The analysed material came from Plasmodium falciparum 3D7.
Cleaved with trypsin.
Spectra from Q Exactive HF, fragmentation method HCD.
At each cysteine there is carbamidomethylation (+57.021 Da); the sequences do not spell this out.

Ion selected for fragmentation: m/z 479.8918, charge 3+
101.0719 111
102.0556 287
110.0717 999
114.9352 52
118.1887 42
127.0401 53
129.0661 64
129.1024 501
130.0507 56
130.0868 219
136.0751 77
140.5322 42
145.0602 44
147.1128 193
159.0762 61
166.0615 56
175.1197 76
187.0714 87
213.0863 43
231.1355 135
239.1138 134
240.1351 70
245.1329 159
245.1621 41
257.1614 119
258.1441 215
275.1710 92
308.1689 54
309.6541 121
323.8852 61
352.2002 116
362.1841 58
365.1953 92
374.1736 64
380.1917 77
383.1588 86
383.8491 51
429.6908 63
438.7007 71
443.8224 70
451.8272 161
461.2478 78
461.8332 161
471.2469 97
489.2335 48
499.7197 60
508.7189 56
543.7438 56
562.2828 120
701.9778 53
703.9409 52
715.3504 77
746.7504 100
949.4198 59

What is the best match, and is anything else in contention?
HTLHEEETGEQK 0.99

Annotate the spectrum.
Imm-Q at 101.0719, Imm-E at 102.0556, Imm-H at 110.0717, y1-H2O at 129.1024, y1-NH3 at 130.0868, y1 at 147.1128, TG internal at 159.0762, GE internal at 187.0714, b2 at 239.1138, b4²⁺ at 245.1329, y2-H2O at 257.1614, y2-NH3 at 258.1441, y2 at 275.1710, b5²⁺ at 309.6541, b3 at 352.2002, LHE-H2O internal at 362.1841, b6²⁺ at 374.1736, LHE internal at 380.1917, b7-H2O²⁺ at 429.6908, b7²⁺ at 438.7007, b4-H2O at 471.2469, b9-H2O²⁺ at 508.7189, y9²⁺ at 543.7438, y5 at 562.2828, y8 at 949.4198

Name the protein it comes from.
MA3 domain-containing protein, putative (PF3D7_1457300, Q8IKQ7), residues 228 to 239.

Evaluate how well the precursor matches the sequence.
The error is +0.3 ppm, given a calculated m/z of 479.8917.

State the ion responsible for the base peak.
You are looking at Imm-H at m/z 110.0717, which corresponds to the immonium ion of histidine.

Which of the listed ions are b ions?
b2, b3, b4, b5, b6 and b7.